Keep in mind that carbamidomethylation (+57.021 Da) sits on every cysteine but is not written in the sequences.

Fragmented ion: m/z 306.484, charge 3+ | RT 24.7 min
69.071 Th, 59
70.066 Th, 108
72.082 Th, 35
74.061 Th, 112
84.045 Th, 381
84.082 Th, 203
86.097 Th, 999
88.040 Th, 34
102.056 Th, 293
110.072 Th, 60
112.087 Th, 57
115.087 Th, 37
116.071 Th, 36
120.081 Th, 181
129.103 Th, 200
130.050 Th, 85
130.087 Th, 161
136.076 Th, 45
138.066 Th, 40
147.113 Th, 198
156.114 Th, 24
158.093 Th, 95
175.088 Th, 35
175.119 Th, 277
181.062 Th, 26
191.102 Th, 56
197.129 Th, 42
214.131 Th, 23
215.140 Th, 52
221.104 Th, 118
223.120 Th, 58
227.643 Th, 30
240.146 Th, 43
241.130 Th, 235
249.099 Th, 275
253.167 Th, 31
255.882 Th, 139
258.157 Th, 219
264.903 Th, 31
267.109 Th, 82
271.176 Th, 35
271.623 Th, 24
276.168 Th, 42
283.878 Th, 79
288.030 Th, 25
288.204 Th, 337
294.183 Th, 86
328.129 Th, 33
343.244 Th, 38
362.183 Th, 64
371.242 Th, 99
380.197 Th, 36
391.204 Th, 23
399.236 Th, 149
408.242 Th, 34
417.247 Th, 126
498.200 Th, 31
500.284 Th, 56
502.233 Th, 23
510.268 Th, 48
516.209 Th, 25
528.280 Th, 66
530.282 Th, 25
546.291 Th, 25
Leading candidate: EHIEDFK (65%)
Precursor neutral mass: 916.430 Da
Fragment matches: y1++ at 74.061; immonium E-H2O at 84.045; immonium K-NH3 at 84.082; immonium L/I at 86.097; immonium D at 88.040; a1 at 102.056; immonium H at 110.072; immonium F at 120.081; y1-H2O at 129.103; y1-NH3 at 130.087; y1 at 147.113; b2-H2O at 249.099; b2 at 267.109; y2 at 294.183; b3-H2O at 362.183; b3 at 380.197; y3-H2O at 391.204
Probable second peptide in the scan: TRLEEIR, 3+, precursor 306.18. Ions: y1 at 175.119; b2 at 258.157; y2 at 288.204; b3 at 371.242; y3 at 417.247; b4 at 500.284; y4 at 546.291

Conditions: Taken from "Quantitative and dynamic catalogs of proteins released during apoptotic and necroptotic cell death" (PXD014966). Species sampled: Homo sapiens. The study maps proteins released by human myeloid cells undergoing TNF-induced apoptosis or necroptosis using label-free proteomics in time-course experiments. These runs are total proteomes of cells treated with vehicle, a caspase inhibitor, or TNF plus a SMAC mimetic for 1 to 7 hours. Experimental condition: time: 7 h; method: label-free. Protein digestion was performed with trypsin. Fragmentation used: HCD.